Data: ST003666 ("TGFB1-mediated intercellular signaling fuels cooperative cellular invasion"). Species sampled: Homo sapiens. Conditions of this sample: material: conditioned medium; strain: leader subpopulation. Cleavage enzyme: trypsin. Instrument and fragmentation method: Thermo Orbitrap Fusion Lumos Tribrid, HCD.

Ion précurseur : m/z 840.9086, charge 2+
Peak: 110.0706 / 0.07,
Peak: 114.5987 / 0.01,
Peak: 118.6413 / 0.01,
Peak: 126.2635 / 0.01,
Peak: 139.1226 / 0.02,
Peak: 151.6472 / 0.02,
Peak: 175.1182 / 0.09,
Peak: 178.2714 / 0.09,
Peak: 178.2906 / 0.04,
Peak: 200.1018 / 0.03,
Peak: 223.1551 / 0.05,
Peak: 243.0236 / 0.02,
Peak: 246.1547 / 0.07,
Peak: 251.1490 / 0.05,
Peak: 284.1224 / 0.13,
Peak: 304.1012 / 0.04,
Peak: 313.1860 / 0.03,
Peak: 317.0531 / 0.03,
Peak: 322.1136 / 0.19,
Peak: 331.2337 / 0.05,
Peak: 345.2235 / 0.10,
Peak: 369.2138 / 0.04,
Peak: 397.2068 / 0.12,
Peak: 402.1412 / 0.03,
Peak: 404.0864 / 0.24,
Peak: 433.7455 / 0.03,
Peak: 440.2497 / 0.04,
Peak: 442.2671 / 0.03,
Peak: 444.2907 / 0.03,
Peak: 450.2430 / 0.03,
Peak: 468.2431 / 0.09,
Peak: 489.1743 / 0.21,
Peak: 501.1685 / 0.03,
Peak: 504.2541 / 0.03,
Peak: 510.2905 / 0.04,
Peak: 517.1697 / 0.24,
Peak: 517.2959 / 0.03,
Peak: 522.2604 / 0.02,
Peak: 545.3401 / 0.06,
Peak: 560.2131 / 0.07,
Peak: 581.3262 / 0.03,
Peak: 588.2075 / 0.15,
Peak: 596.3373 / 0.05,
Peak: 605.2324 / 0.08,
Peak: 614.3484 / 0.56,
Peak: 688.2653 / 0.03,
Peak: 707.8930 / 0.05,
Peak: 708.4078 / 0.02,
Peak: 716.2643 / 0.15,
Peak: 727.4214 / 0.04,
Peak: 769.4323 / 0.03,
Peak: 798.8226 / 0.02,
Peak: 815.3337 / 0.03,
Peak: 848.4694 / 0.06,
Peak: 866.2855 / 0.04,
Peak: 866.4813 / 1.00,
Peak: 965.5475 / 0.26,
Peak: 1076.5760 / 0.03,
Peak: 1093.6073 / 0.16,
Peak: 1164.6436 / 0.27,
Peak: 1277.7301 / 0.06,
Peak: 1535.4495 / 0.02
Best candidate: DC[Trioxidation]HLAQVPSHTVVAR (90%)
Formula: C69H113N23O24S; Precursor error: -1.4 ppm; Bond coverage: 12 of 14; From protein: Serotransferrin (TF, P02787); Protein's organism: Homo sapiens; Precursor neutral mass: 1679.803 Da; Order not shown by the fragments: D1-C2, S9-H10
Explained peaks: 110.0706 = imm. H; 175.1182 = y1; 200.1018 = int(AQ); 223.1551 = int(HL-CO); 246.1547 = y2; 251.1490 = int(HL); 313.1860 = int(LAQ); 345.2235 = y3; 402.1412 = int(C[Trioxidation]HL); 404.0864 = b3; 433.7455 = y8++; 444.2907 = y4; 450.2430 = int(HLAQ); 489.1743 = a4; 517.1697 = b4; 545.3401 = y5; 560.2131 = a5; 588.2075 = b5; 688.2653 = a6; 707.8930 = y13++; 716.2643 = b6; 769.4323 = y7; 815.3337 = b7; 848.4694 = y8-H2O; 866.4813 = y8; 965.5475 = y9; 1076.5760 = y10-NH3; 1093.6073 = y10; 1164.6436 = y11; 1277.7301 = y12